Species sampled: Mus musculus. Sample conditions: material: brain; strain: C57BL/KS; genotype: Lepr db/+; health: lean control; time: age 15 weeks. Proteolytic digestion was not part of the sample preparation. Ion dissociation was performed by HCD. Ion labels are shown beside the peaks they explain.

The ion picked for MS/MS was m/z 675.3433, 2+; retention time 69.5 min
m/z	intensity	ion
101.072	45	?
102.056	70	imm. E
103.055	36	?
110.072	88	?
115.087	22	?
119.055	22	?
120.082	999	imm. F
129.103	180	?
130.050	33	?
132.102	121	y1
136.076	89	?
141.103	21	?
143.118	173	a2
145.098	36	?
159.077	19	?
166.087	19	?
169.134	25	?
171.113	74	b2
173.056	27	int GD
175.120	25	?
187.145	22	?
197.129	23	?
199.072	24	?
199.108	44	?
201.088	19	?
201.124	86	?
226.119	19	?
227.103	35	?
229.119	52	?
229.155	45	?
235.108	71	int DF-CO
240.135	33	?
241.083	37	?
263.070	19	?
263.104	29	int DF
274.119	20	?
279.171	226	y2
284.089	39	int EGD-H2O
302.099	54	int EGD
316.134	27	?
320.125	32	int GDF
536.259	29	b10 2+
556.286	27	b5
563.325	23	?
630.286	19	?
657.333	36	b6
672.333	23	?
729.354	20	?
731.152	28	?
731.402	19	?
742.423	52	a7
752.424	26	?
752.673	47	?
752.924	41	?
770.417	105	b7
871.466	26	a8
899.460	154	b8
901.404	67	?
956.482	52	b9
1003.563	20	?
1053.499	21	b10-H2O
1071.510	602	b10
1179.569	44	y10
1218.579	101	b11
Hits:
1. GLNDRTIEGDFL (secure)
Modified residues: none; Error: +7.2 ppm; Share of listed intensity explained: 68%; Bond coverage: 8 of 11; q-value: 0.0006; From protein: Brevican core protein (Bcan, Q61361); Location: 722-733; Protein's organism: Mus musculus; Neutral mass: 1348.672 Da; Order not fixed by the main ion series: G1-L2, N3-R5